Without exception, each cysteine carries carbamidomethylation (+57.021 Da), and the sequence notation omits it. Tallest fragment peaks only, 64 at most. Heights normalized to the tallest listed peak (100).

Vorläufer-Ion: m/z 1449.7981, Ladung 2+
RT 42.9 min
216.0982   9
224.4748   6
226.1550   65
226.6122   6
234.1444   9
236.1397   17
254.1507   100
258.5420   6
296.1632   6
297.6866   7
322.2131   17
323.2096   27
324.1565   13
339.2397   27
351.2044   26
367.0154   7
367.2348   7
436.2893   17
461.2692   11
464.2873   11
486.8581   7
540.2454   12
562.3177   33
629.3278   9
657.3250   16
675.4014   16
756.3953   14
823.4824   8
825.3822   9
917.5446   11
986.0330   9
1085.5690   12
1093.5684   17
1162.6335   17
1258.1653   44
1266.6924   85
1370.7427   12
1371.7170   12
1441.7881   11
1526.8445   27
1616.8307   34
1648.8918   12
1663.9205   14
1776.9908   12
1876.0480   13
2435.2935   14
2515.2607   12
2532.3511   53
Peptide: GPVLPPESFVVLHRPNQDQILTNLSK, probability 90%
Elemental formula: C131H212N36O38
Calculated mass: 2897.5763 Da
Intensity explained: 67%
Backbone bonds with an ion: 12 of 25
Source protein: Procollagen C-endopeptidase enhancer 1 (PCOLCE, Q15113)
Protein positions: 409-434
Species: Homo sapiens
Explained peaks:
216.0982   9 "TN internal"
224.4748   6 "?"
226.1550   65 "a3"
226.6122   6 "?"
234.1444   9 "y2"
236.1397   17 "b3-H2O"
254.1507   100 "b3"
258.5420   6 "?"
296.1632   6 "?"
297.6866   7 "?"
322.2131   17 "?"
323.2096   27 "?"
324.1565   13 "PPE internal"
339.2397   27 "a4"
351.2044   26 "?"
367.0154   7 "?"
367.2348   7 "b4"
436.2893   17 "a5"
461.2692   11 "y4"
464.2873   11 "b5"
486.8581   7 "?"
540.2454   12 "?"
562.3177   33 "y5"
629.3278   9 "?"
657.3250   16 "PPESFV internal"
675.4014   16 "y6"
756.3953   14 "?"
823.4824   8 "?"
825.3822   9 "?"
917.5446   11 "?"
986.0330   9 "?"
1085.5690   12 "?"
1093.5684   17 "?"
1162.6335   17 "?"
1258.1653   44 "y22-NH3^2"
1266.6924   85 "y22^2"
1370.7427   12 "y12"
1371.7170   12 "?"
1441.7881   11 "?"
1526.8445   27 "y13"
1616.8307   34 "?"
1648.8918   12 "?"
1663.9205   14 "y14"
1776.9908   12 "y15"
1876.0480   13 "y16"
2435.2935   14 "y21"
2515.2607   12 "?"
2532.3511   53 "y22"

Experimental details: Species sampled: Homo sapiens. Conditions of this sample: health: Merkel cell carcinoma; material: extracellular vesicles (exosomes) from cell culture; strain: MCC26. Protein cleavage by trypsin. Fragmentation used: HCD.